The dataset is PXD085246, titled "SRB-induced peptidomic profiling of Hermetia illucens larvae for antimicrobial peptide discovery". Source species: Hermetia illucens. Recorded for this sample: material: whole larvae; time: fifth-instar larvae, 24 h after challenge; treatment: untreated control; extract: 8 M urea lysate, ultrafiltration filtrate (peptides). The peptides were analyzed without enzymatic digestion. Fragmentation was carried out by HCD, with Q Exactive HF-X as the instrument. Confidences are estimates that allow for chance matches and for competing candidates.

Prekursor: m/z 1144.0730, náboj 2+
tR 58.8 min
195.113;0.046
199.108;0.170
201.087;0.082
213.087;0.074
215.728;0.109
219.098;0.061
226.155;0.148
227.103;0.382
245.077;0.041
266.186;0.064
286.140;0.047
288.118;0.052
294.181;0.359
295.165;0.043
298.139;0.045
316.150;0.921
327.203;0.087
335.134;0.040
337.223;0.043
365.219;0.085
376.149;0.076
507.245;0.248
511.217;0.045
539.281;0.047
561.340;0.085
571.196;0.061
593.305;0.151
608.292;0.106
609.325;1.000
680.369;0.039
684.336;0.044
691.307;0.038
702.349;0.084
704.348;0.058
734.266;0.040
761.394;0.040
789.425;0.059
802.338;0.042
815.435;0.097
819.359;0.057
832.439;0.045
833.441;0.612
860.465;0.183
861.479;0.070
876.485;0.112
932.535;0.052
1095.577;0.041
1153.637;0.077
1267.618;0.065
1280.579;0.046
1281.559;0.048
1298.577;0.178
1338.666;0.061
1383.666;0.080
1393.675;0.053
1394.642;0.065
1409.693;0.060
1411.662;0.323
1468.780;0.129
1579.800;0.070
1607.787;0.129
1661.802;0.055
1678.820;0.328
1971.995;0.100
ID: VADANGYQPTGSHIPVAPPVPEA, 0.90
Elemental formula: C102H155N27O33
Explained intensity: 64%
Cleavages seen: 9 of 22
Protein's organism: Hermetia illucens
Measured neutral mass: 2286.131 Da
Residues whose order the peaks leave open: V1-D3, A4-Y7, P9-H13, P15-V16, P18-V20, E22-A23
Labelled peaks:
195.113;0.046 internal PP
199.108;0.170 internal PT
201.087;0.082 y2-18
213.087;0.074 ?
215.728;0.109 ?
219.098;0.061 y2
226.155;0.148 ?
227.103;0.382 internal PE
245.077;0.041 ?
266.186;0.064 ?
286.140;0.047 b3
288.118;0.052 ?
294.181;0.359 internal PPV
295.165;0.043 ?
298.139;0.045 y3-18
316.150;0.921 y3
327.203;0.087 ?
335.134;0.040 internal NGY
337.223;0.043 ?
365.219;0.085 internal PVAP
376.149;0.076 ?
507.245;0.248 ?
511.217;0.045 b6-17
539.281;0.047 ?
561.340;0.085 internal PVAPPV
571.196;0.061 ?
593.305;0.151 internal PTGSHI
608.292;0.106 ?
609.325;1.000 y6
680.369;0.039 ?
684.336;0.044 ?
691.307;0.038 b7
702.349;0.084 ?
704.348;0.058 ?
734.266;0.040 ?
761.394;0.040 ?
789.425;0.059 ?
802.338;0.042 b8-17
815.435;0.097 ?
819.359;0.057 b8
832.439;0.045 ?
833.441;0.612 ?
860.465;0.183 ?
861.479;0.070 ?
876.485;0.112 y9
932.535;0.052 ?
1095.577;0.041 ?
1153.637;0.077 ?
1267.618;0.065 ?
1280.579;0.046 ?
1281.559;0.048 b13-17
1298.577;0.178 b13
1338.666;0.061 ?
1383.666;0.080 a14
1393.675;0.053 ?
1394.642;0.065 b14-17
1409.693;0.060 ?
1411.662;0.323 b14
1468.780;0.129 y15
1579.800;0.070 y16-17
1607.787;0.129 b16
1661.802;0.055 b17-17
1678.820;0.328 b17
1971.995;0.100 b20